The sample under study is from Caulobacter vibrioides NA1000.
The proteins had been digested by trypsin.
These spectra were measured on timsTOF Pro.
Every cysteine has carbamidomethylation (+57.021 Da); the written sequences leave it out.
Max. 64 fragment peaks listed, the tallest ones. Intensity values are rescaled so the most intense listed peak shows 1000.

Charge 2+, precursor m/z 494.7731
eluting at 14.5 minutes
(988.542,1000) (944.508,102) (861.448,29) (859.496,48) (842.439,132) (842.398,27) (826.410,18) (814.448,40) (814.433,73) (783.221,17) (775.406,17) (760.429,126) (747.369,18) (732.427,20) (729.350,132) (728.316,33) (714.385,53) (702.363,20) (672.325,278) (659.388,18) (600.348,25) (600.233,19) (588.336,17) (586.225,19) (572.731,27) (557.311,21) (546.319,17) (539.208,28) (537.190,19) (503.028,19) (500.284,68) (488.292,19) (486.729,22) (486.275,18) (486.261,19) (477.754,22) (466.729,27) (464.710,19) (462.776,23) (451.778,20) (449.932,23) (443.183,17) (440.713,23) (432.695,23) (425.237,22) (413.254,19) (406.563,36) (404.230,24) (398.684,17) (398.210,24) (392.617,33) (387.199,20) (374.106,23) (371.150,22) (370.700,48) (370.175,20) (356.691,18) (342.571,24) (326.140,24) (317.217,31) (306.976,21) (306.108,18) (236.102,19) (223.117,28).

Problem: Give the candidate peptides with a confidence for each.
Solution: TRELGDGLK, confident

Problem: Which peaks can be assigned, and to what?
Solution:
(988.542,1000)[parent] (944.508,102)[none] (861.448,29)[none] (859.496,48)[none] (842.439,132)[b8] (842.398,27)[none] (826.410,18)[none] (814.448,40)[none] (814.433,73)[none] (783.221,17)[none] (775.406,17)[none] (760.429,126)[none] (747.369,18)[none] (732.427,20)[none] (729.350,132)[b7] (728.316,33)[none] (714.385,53)[none] (702.363,20)[none] (672.325,278)[b6] (659.388,18)[none] (600.348,25)[none] (600.233,19)[none] (588.336,17)[none] (586.225,19)[none] (572.731,27)[none] (557.311,21)[b5] (546.319,17)[none] (539.208,28)[none] (537.190,19)[none] (503.028,19)[none] (500.284,68)[b4] (488.292,19)[none] (486.729,22)[none] (486.275,18)[none] (486.261,19)[parent-NH3^2+] (477.754,22)[none] (466.729,27)[none] (464.710,19)[none] (462.776,23)[none] (451.778,20)[none] (449.932,23)[none] (443.183,17)[none] (440.713,23)[none] (432.695,23)[none] (425.237,22)[none] (413.254,19)[none] (406.563,36)[none] (404.230,24)[none] (398.684,17)[none] (398.210,24)[none] (392.617,33)[none] (387.199,20)[b3] (374.106,23)[none] (371.150,22)[none] (370.700,48)[none] (370.175,20)[b3-NH3] (356.691,18)[none] (342.571,24)[none] (326.140,24)[none] (317.217,31)[y3] (306.976,21)[none] (306.108,18)[none] (236.102,19)[none] (223.117,28)[none].

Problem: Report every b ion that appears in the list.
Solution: b3, b4, b5, b6, b7 and b8.

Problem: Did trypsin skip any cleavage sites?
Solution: After R2; 1 in total.